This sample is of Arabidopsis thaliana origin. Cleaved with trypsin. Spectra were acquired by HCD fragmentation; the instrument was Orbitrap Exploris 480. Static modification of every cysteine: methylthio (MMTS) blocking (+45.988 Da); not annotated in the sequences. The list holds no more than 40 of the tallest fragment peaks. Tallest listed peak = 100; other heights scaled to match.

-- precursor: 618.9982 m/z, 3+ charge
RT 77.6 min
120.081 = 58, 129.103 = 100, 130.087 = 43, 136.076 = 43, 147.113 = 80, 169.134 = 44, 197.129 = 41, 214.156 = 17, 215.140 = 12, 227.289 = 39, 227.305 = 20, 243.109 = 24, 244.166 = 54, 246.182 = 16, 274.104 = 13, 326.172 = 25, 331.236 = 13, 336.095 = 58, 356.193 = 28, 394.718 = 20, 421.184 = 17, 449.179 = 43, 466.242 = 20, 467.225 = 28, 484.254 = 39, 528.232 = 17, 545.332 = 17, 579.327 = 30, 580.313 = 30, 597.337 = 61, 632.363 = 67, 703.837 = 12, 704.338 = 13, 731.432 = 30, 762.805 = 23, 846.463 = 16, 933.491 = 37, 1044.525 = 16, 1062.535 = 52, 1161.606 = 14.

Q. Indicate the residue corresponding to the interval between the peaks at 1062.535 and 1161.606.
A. Taking the difference yields 99.071, in agreement with valine (V), residue mass 99.068.

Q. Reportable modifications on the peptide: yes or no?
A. No modification to report.

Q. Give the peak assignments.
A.
m/z 147.113: y1+ +K
m/z 246.182: y2+ +V
m/z 545.332: y5+ +GEI
m/z 632.363: y6+ +S
m/z 731.432: y7+ +V
m/z 846.463: y8+ +D
m/z 933.491: y9+ +S
m/z 1062.535: y10+ +E
m/z 1161.606: y11+ +V
m/z 356.193: b4+
m/z 484.254: b5+ +Q
m/z 597.337: b6+ +I
m/z 129.103: y1-H2O+
m/z 130.087: y1-NH3+
m/z 1044.525: y10-H2O+
m/z 466.242: b5-H2O+
m/z 467.225: b5-NH3+
m/z 579.327: b6-H2O+
m/z 580.313: b6-NH3+
m/z 214.156: a2+
m/z 169.134: int PV-CO
m/z 197.129: int PV
m/z 243.109: int GGQ
m/z 274.104: int SGE
m/z 326.172: int PVE
m/z 528.232: int PVESD

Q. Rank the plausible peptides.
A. QLGGQIPVESDVSGEIVK
Chance of being right: 0.99

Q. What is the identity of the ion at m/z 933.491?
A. m/z 933.491 is identified as y9+, representing the last 9 residues (SDVSGEIVK), charge 1+.

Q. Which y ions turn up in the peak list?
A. y1, y2, y5, y6, y7, y8, y9, y10 and y11.

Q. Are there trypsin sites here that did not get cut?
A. Zero missed sites.

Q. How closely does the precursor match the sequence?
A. The m/z should be 618.9984 in theory, so the error is -0.4 ppm.